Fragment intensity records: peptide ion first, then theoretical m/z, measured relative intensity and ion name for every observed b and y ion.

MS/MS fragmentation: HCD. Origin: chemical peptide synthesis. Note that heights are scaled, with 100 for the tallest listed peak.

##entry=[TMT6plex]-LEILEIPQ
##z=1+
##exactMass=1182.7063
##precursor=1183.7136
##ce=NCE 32
#Product m/z	RA	assignment
244.129	6	y2
343.254	6	b1
472.297	21	b2
585.381	20	b3
698.465	24	b4
827.508	100	b5
940.592	33	b6

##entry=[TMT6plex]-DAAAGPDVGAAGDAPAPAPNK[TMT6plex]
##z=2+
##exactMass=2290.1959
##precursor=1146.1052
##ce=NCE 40
#Product m/z	RA	assignment
345.197	30	b1
376.276	24	y1
416.234	33	b2
487.271	52	b3
490.319	5	y2
558.308	37	b4
587.371	100	y3
615.330	29	b5
658.409	10	y4
712.383	1	b6
755.461	57	y5
826.498	4	y6
827.410	57	b7
923.551	22	y7
926.478	15	b8
983.500	14	b9
994.588	13	y8
1054.537	11	b10
1109.615	2	y9
1125.574	6	b11
1166.637	4	y10
1182.595	3	b12
1237.674	1	y11
1297.622	21	b13
1365.732	3	y13
1368.659	7	b14
1536.749	3	b16
1676.880	1	y16

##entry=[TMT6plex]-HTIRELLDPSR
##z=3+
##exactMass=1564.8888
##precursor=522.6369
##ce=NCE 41
#Product m/z	RA	assignment
175.119	40	y1
234.642	1	b2++
262.151	3	y2
359.204	100	y3
367.229	8	b1
369.235	6	b4++
433.756	7	b5++
468.277	9	b2
474.231	2	y4
490.298	7	b6++
546.840	6	b7++
581.361	4	b3
587.315	4	y5
600.341	1	y10++
604.353	57	b8++
696.396	8	b10++
700.399	3	y6
829.441	6	y7
979.589	5	b6
1207.700	2	b8

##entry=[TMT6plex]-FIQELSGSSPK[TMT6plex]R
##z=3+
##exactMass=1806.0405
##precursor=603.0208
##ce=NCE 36
#Product m/z	RA	assignment
175.119	31	y1
315.218	13	y3++
358.734	9	y4++
377.239	56	b1
402.250	7	y5++
430.761	16	y6++
474.277	22	y7++
490.323	49	b2
530.819	69	y8++
595.341	16	y9++
618.381	51	b3
629.430	9	y3
659.370	53	y10++
715.912	87	y11++
747.424	100	b4
803.494	11	y5
816.972	44	b11++
860.508	44	b5
947.540	51	b6
1004.561	7	b7
1060.631	18	y8
1091.593	7	b8
1178.625	4	b9
1189.674	16	y9
1275.678	4	b10
1317.732	9	y10

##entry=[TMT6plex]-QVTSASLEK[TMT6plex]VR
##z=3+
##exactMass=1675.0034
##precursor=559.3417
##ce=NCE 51
#Product m/z	RA	assignment
175.119	68	y1
274.187	9	y2
316.226	5	y3++
358.229	100	b1
437.290	1	y5++
457.297	44	b2
516.324	3	y7++
558.345	25	b3
559.840	2	y8++
610.364	3	y9++
631.445	8	y3
645.377	30	b4
716.414	19	b5
760.488	5	y4
803.446	17	b6
873.572	3	y5
916.530	4	b7
960.604	6	y6
1031.641	5	y7
1045.573	8	b8
1118.673	8	y8
1219.721	9	y9
1318.789	4	y10

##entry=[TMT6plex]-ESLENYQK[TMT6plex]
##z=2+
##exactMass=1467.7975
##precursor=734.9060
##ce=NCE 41
#Product m/z	RA	assignment
359.213	96	b1
376.276	85	y1
446.245	100	b2
504.334	53	y2
512.287	2	y6++
559.329	50	b3
667.398	35	y3
688.371	82	b4
781.441	35	y4
802.414	79	b5
910.483	20	y5
965.478	27	b6
1023.567	7	y6
1093.536	16	b7
1110.599	18	y7

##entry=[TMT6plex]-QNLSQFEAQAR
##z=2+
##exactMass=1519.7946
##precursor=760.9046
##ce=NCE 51
#Product m/z	RA	assignment
175.119	70	y1
246.156	13	y2
358.229	74	b1
374.215	5	y3
425.214	5	y7++
445.252	23	y4
472.272	100	b2
574.294	3	y5
585.356	35	b3
672.388	31	b4
721.363	3	y6
800.446	22	b5
936.453	2	y8
947.515	3	b6
1076.557	1	b7

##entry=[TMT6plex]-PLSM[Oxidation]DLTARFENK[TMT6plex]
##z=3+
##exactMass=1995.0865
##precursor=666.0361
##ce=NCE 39
#Product m/z	RA	assignment
327.223	5	b1
376.276	34	y1
440.307	22	b2
461.769	5	y5++
490.319	32	y2
497.288	17	y6++
527.339	12	b3
547.811	5	y7++
604.353	100	y8++
619.361	22	y3
661.867	10	y9++
674.374	2	b4
689.374	2	b10++
766.430	27	y4
789.401	12	b5
922.531	5	y5

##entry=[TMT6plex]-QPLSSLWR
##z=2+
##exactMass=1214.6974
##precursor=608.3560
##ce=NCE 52
#Product m/z	RA	assignment
175.119	69	y1
358.229	100	b1
361.198	10	y2
455.282	8	b2
474.282	3	y3
561.314	3	y4
568.366	12	b3
648.346	5	y5
655.398	12	b4
742.430	6	b5
761.430	2	y6
858.483	6	y7

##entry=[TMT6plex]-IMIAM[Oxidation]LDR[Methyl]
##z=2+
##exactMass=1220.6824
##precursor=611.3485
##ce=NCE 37
#Product m/z	RA	assignment
189.135	100	y1
304.162	3	y2
343.254	42	b1
417.246	6	y3
474.295	31	b2
587.379	26	b3
635.318	1	y5
658.416	30	b4
748.402	2	y6
805.451	6	b5
879.443	4	y7
1033.562	4	b7

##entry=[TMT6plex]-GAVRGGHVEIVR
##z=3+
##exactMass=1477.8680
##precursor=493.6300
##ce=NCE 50
#Product m/z	RA	assignment
175.119	100	y1
274.187	12	y2
287.192	17	b1
307.203	5	b4++
358.229	44	b2
364.224	8	b6++
376.724	4	y6++
387.271	19	y3
432.754	58	b7++
433.746	3	y8++
457.297	18	b3
482.288	16	b8++
516.314	23	y4
546.809	14	b9++
615.382	21	y5
727.441	6	b6
752.441	5	y6
809.463	5	y7
864.500	3	b7
866.484	13	y8